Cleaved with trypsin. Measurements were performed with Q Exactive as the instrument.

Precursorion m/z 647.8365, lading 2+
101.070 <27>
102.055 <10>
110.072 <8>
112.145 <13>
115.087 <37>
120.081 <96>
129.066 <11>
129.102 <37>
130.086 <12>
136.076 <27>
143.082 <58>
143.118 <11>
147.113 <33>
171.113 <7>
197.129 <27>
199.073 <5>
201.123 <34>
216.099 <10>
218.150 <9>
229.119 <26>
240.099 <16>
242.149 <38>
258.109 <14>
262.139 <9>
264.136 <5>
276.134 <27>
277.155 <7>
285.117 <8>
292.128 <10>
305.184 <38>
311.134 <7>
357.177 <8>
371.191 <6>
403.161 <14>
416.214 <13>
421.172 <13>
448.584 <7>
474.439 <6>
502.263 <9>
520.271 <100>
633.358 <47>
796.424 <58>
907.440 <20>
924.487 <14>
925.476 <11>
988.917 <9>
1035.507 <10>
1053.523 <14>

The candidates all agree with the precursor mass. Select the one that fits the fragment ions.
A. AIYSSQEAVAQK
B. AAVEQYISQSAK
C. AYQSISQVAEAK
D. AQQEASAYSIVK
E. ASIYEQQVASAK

B, which is AAVEQYISQSAK. Count the b and y ions that match: 1 for A, 11 for B, 2 for C, 1 for D and 3 for E.

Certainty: 0.99
What each peak is: 520.271 is y5, 143.082 is b2, 796.424 is y7, 633.358 is y6, 305.184 is y3, 242.149 is b3, 115.087 is a2, 129.102 is y1-H2O, 201.123 is y2-NH3, 147.113 is y1, 101.070 is immonium Q, 136.076 is immonium Y, 229.119 is internal-VE, 907.440 is y8-NH3, 240.099 is internal-EQ-H2O, 258.109 is internal-EQ, 1053.523 is y9, 403.161 is internal-EQY-H2O, 924.487 is y8, 421.172 is internal-EQY, 416.214 is y4-NH3, 130.086 is y1-NH3, 143.118 is internal-AV-CO, 216.099 is internal-SQ, 102.055 is immonium E, 1035.507 is y9-H2O, 292.128 is internal-QY, 218.150 is y2, 502.263 is y5-H2O, 357.177 is internal-VEQ, 171.113 is internal-AV, 277.155 is internal-YI, 371.191 is b4, 264.136 is internal-QY-CO